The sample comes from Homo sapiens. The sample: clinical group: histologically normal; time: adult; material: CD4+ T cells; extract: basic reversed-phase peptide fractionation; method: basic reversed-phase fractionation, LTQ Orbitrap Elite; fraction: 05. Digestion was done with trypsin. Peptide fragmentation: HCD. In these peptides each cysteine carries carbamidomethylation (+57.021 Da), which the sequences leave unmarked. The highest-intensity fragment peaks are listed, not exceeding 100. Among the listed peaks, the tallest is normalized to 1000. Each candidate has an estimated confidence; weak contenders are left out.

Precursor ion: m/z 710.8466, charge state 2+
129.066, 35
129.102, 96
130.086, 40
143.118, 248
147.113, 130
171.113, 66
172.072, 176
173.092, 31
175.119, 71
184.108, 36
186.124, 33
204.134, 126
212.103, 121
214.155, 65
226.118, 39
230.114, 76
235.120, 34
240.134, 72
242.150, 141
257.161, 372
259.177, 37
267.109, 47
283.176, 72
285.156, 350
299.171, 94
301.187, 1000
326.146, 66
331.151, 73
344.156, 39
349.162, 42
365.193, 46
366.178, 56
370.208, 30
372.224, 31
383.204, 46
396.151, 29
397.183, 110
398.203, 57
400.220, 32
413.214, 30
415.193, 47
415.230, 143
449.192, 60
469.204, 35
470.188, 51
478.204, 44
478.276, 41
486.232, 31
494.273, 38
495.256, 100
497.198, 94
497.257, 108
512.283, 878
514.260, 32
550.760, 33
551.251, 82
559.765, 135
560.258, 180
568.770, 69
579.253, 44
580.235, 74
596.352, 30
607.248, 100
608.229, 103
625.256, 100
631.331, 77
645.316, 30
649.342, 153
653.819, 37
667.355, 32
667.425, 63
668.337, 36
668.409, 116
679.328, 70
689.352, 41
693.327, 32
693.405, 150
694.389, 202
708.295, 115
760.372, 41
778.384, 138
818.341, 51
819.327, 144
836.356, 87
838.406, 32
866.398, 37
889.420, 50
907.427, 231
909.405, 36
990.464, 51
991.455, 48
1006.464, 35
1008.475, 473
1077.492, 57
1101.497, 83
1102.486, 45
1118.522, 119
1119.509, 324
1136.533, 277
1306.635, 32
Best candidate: [+43.0058]-AGIQTEEHPNPGK - 0.99
PTMs: carbamylation on the N-terminus; Monoisotopic mass: 1419.6743 Da; Bonds covered: 12 of 12; Measured neutral mass: 1419.679 Da; Order not shown by the fragments: none
Ions assigned:
  129.102 y1-H2O
  130.086 y1-NH3
  143.118 internal GI-CO
  147.113 y1
  171.113 internal GI
  172.072 b2
  184.108 internal PN-CO
  186.124 y2-H2O
  204.134 y2
  212.103 internal PN
  214.155 internal IQ-CO
  230.114 internal QT
  235.120 internal HP
  242.150 internal IQ
  257.161 a3
  267.109 internal EH
  283.176 y3-H2O
  285.156 b3
  299.171 internal GIQ
  301.187 y3
  349.162 internal HPN
  366.178 internal PNPG
  396.151 internal EEH
  398.203 y4-NH3
  400.220 internal GIQT
  413.214 b4
  415.230 y4
  478.204 internal EHPN
  495.256 y5-NH3
  497.198 internal TEEH
  512.283 y5
  514.260 b5
  559.765 y10-H2O^2
  560.258 y10-NH3^2
  568.770 y10^2
  645.316 y12-NH3^2
  649.342 y6
  653.819 y12^2
  760.372 y7-H2O
  778.384 y7
  889.420 y8-H2O
  907.427 y8
  909.405 b8
  990.464 y9-H2O
  991.455 y9-NH3
  1006.464 b9
  1008.475 y9
  1102.486 b10-H2O
  1118.522 y10-H2O
  1119.509 y10-NH3
  1136.533 y10
  1306.635 y12